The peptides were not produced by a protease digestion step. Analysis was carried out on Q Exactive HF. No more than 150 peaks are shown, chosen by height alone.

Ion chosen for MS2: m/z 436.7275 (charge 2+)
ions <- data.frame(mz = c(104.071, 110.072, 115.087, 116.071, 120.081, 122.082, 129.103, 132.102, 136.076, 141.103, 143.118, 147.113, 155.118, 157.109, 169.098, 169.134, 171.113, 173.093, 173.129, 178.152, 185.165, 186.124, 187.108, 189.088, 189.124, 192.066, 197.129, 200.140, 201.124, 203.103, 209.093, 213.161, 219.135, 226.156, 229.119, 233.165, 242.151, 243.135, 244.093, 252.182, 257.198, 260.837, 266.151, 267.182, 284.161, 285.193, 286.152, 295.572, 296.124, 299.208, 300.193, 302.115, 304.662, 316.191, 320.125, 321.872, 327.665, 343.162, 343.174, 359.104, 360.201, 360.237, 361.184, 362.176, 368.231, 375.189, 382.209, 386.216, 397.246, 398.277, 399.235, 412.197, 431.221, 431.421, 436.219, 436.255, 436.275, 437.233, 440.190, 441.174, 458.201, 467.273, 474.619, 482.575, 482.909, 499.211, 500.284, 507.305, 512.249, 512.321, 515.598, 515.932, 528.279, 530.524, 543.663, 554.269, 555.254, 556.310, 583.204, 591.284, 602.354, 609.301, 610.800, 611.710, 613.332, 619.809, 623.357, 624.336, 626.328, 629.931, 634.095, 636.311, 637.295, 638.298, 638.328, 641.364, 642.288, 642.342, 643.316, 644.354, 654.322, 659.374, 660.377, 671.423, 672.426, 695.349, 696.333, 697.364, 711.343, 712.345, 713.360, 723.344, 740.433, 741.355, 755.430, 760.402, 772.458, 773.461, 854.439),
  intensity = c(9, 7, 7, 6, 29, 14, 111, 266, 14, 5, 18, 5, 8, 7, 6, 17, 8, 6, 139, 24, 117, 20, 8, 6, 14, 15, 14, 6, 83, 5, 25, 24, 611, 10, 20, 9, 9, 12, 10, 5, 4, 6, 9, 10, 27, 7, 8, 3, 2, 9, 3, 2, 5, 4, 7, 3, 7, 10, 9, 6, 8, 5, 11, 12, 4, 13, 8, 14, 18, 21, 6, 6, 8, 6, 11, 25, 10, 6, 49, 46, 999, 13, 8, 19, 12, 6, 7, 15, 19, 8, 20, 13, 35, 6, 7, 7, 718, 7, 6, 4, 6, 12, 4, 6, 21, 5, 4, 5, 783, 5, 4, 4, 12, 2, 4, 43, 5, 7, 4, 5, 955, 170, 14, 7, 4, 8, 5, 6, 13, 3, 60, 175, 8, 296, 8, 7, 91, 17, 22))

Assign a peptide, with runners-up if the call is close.
  REGDPVSL, 0.99

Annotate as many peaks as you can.
b4 at 458.20, b6 at 654.32, a6 at 626.33, b5 at 555.25, y2 at 219.14, b7 at 741.36, y1 at 132.10, b7-H2O at 723.34, y2-H2O at 201.12, a7 at 713.36, b4-H2O at 440.19, b4-NH3 at 441.17, int(PVS) at 284.16, y4-H2O at 397.25, int(PV-CO) at 169.13, int(PV) at 197.13, b6-NH3 at 637.30, b7-H2O^2 at 362.18, b3 at 343.17, int(PVS-H2O) at 266.15, int(VS) at 187.11, b2 at 286.15, b6^2 at 327.67, int(VS-H2O) at 169.10, b6-H2O at 636.31, y3-H2O at 300.19, b6-NH3 13C at 638.30
Probable co-eluting peptide: VLGKVNEI/2 at m/z 436.27, with b2 at 213.16, y3 at 375.19, b4 at 398.28, y5 at 602.35, y6 at 659.37, b7 at 740.43, y7 at 772.46